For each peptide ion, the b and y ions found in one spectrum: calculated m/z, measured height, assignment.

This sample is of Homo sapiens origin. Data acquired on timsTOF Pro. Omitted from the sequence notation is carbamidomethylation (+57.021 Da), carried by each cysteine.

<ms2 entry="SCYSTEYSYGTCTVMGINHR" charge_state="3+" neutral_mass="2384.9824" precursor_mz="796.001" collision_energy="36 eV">
<m_z>248.070 312.178 411.133 426.221 464.245 498.165 539.305 544.260 594.784 596.326 599.213 623.295 704.827 727.367 728.256 748.343 826.435 829.874 891.319 894.396 927.483 944.919 978.351 988.435 1069.967 1087.514 1149.982 1188.561 1245.583 1408.646 1495.678 1560.562 1658.741</m_z>
<h>689 313 373 617 272 651 360 480 401 999 341 474 202 502 259 228 326 281 152 319 256 449 506 585 588 149 389 123 588 240 196 130 259</h>
<ann>"b2" "y2" "b3" "y3" "y8²⁺" "b4" "y4" "y9²⁺" "y10²⁺" "y5" "b5" "y11²⁺" "y12²⁺" "y6" "b6" "y13²⁺" "y7" "y14²⁺" "b7" "y15²⁺" "y8" "y16²⁺" "b8" "y17²⁺" "y18²⁺" "y9" "y19²⁺" "y10" "y11" "y12" "y13" "b13" "y14"</ann>
</ms2>

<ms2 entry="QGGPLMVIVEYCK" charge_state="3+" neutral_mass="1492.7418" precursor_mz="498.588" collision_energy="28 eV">
<m_z>349.663 406.205 453.246 683.349 683.354 698.318 811.402</m_z>
<h>432 84 273 999 790 699 37</h>
<ann>"y5²⁺" "y6²⁺" "b5" "y12²⁺" "b7" "y5" "y6"</ann>
</ms2>

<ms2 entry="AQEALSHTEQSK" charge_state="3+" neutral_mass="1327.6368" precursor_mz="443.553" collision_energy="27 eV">
<m_z>329.146 362.203 365.180 369.182 400.183 408.696 484.228 491.246 548.257 565.278 592.294 729.353 816.385 929.469 1000.506</m_z>
<h>262 777 633 415 356 415 420 252 524 999 722 445 321 346 223</h>
<ann>"b3" "y3" "y6²⁺" "b7²⁺" "b4" "y7²⁺" "b9²⁺" "y4" "b10²⁺" "y10²⁺" "y5" "y6" "y7" "y8" "y9"</ann>
</ms2>

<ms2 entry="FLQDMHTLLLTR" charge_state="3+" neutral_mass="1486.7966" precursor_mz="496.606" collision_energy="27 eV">
<m_z>261.160 427.266 502.335 550.300 606.826 615.419 670.871 716.466 772.345 853.525 873.392 984.566 1099.593</m_z>
<h>362 338 367 745 495 346 999 254 274 367 205 427 451</h>
<ann>"b2" "y7²⁺" "y4" "y9²⁺" "b10²⁺" "y5" "y11²⁺" "y6" "b6" "y7" "b7" "y8" "y9"</ann>
</ms2>

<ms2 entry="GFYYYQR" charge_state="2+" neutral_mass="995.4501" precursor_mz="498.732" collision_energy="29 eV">
<m_z>303.178 368.160 466.241 629.304 792.367</m_z>
<h>224 280 231 920 999</h>
<ann>"y2" "b3" "y3" "y4" "y5"</ann>
</ms2>

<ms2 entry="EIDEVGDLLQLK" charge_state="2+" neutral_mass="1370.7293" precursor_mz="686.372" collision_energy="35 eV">
<m_z>388.255 487.203 501.340 614.424 729.451 758.320 786.472 871.404 885.540 984.488 1014.583 1129.610</m_z>
<h>245 316 729 571 464 347 999 189 392 265 194 377</h>
<ann>"y3" "b4" "y4" "y5" "y6" "b7" "y7" "b8" "y8" "b9" "y9" "y10"</ann>
</ms2>

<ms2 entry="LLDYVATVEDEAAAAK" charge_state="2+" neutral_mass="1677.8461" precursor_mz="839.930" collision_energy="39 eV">
<m_z>227.175 342.202 431.261 505.266 560.304 604.334 675.331 675.371 776.419 804.373 903.442 1004.490 1004.530 1075.527 1174.595 1452.685</m_z>
<h>68 406 360 511 579 526 548 526 451 601 443 999 834 751 353 360</h>
<ann>"b2" "b3" "y5" "b4" "y6" "b5" "y7" "b6" "b7" "y8" "y9" "y10" "b9" "y11" "y12" "y14"</ann>
</ms2>

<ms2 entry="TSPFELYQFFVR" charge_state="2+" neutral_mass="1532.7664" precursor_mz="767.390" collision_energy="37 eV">
<m_z>421.256 562.251 568.324 696.383 859.446 972.530 1101.573 1248.641 1345.694</m_z>
<h>515 798 813 977 827 999 507 380 328</h>
<ann>"y3" "b5" "y4" "y5" "y6" "y7" "y8" "y9" "y10"</ann>
</ms2>

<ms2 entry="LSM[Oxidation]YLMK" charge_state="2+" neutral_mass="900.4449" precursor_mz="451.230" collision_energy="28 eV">
<m_z>511.222 554.301 624.306 701.336 788.368</m_z>
<h>404 856 351 404 999</h>
<ann>"b4" "y4" "b5" "y5" "y6"</ann>
</ms2>

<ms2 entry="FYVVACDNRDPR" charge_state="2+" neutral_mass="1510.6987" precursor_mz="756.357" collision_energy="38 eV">
<m_z>272.172 311.139 410.207 932.400 1240.542</m_z>
<h>900 999 844 626 556</h>
<ann>"y2" "b2" "b3" "y7" "b10"</ann>
</ms2>

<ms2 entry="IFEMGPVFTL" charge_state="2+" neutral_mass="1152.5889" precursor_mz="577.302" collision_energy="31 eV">
<m_z>233.150 261.160 380.218 390.202 578.264 764.401 774.385 921.454</m_z>
<h>999 704 428 235 250 390 185 227</h>
<ann>"y2" "b2" "y3" "b3" "b5" "y7" "b7" "b8"</ann>
</ms2>